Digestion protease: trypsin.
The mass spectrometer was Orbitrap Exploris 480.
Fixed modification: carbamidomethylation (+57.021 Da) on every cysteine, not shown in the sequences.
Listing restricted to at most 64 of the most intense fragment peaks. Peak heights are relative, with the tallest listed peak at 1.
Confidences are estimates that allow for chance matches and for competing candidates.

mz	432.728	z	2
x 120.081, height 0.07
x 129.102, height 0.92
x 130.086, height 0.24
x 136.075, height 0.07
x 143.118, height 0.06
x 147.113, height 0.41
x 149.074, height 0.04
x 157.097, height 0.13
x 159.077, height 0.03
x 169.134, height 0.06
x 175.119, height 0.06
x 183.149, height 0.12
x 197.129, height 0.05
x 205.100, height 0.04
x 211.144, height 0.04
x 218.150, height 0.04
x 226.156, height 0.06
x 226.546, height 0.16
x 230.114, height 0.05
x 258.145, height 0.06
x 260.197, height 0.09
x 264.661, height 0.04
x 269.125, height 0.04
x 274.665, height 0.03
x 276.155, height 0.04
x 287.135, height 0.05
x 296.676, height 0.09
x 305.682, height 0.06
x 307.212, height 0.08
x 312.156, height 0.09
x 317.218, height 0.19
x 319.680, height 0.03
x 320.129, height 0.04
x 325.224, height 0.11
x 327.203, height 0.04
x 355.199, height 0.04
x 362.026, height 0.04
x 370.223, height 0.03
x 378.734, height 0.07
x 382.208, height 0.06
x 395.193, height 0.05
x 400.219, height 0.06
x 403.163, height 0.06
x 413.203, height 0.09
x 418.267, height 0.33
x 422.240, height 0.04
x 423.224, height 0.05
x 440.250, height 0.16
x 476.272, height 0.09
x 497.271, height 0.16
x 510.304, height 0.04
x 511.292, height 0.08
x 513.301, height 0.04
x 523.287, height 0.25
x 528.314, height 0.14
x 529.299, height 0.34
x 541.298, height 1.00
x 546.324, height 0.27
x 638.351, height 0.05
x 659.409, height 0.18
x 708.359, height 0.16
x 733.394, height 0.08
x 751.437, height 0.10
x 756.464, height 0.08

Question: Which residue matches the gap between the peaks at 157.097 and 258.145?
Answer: The residue mass of threonine (T) is 101.048, which matches the gap of 101.048.

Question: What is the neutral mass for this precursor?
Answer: Take the m/z, subtract 1.00728, multiply what remains by 2, and you get 863.441 Da.

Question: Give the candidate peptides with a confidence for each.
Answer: GVTMSLEK
Probability: 0.95
Other candidates: nothing close

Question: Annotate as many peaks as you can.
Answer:
147.11 → y1
276.16 → y2
476.27 → y4
708.36 → y6
157.10 → b2
258.15 → b3
130.09 → y1-NH3
129.10 → a2
320.13 → int(TMS)

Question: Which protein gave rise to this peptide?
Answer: Transcriptional regulator with HTH domain and aminotransferase domain (Ferpe_0343, H9UAE1), residues 188 to 195.